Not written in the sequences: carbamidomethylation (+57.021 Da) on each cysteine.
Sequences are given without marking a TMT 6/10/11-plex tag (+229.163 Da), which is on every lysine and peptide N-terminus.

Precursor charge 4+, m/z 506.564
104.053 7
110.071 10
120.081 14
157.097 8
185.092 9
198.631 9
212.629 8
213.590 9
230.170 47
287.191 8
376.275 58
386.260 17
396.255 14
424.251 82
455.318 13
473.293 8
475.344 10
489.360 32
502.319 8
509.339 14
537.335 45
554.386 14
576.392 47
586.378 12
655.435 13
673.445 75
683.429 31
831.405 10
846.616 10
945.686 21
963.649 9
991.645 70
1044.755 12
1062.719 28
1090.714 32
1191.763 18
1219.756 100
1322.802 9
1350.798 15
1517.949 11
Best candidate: GHLPKVEMPSLK [very high, 99%]
Modifications: only the fixed ones
Chemical formula: C84[13C]12H162N19[15N]3O22S
Monoisotopic mass: 2022.2268 Da
Explained intensity: 86%
Bond coverage: 10 of 11
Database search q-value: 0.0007
Source protein: Protein AHNAK2 (AHNAK2, Q8IVF2)
Species: Homo sapiens
Observed mass: 2022.227 Da
Stretches of unproven order: P4-K5
Matched peaks: 104.053 [immonium M], 110.071 [immonium H], 157.097 [int. PS-CO], 185.092 [int. PS], 212.629 [b2++], 230.170 [whole tag], 287.191 [b1], 376.275 [y1], 396.255 [a2], 424.251 [b2], 455.318 [int. PK], 489.360 [y2], 509.339 [a3], 537.335 [b3], 554.386 [int. PKV], 576.392 [y3], 586.378 [int. KVE], 655.435 [y4-H2O], 673.445 [y4], 683.429 [int. PKVE], 963.649 [a5], 991.645 [b5], 1062.719 [a6], 1090.714 [b6], 1191.763 [a7], 1219.756 [b7], 1322.802 [a8], 1350.798 [b8]

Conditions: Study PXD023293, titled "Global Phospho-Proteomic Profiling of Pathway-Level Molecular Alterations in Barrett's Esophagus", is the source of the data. The biological source of the sample is Homo sapiens. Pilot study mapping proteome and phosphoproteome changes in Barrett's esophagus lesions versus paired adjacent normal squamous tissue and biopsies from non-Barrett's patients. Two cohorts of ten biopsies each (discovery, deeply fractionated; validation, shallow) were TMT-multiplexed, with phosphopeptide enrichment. Experimental condition: material: esophageal biopsy; multiplexed: Barrett's esophagus, paired adjacent normal and non-Barrett's control biopsies. The peptides come from proteins digested with trypsin. For these measurements the instrument was Q Exactive HF-X. Fragment peaks have been charge-reduced to 1+ wherever their charge could be determined.